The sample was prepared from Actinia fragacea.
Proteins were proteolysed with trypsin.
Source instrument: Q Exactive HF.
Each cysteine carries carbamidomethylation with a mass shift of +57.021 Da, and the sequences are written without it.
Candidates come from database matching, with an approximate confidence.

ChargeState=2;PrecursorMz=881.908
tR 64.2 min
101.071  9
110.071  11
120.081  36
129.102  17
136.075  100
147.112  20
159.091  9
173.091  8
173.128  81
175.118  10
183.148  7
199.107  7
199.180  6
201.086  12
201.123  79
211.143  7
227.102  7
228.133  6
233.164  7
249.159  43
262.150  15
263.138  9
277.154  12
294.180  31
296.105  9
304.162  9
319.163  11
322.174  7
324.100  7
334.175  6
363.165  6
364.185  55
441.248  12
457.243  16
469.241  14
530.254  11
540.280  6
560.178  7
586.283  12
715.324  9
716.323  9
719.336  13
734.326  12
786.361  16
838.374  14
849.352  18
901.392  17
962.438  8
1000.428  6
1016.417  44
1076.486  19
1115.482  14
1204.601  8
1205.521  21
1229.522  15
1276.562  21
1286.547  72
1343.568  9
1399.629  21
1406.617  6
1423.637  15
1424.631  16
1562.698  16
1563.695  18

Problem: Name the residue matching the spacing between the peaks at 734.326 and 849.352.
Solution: Difference 115.026, in line with aspartate (D) (residue mass 115.027).

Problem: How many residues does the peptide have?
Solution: 15 residues.

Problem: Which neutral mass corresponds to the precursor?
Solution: 1761.801 Da. Working: subtract the proton mass 1.00728 from the m/z, then multiply by 2.

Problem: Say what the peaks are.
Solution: y(1) +R (175.12), y(2) +S (262.15), y(6) (734.33), y(7) +D (849.35), y(8) +L (962.44), y(9) +N (1076.49), y(10) +E (1205.52), y(11) +A (1276.56), y(12) +F (1423.64), b(2) +EP (227.10), y(6)-H2O (716.32), b(3)-H2O (322.17), b(4)-H2O (469.24), b(5)-H2O (540.28), a(2) (199.11), immonium F (120.08), y(12) isotope (1424.63)

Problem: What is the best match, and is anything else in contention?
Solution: EPIFAENLDELDDSR
Estimated probability: 0.99

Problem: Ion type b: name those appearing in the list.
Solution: b2.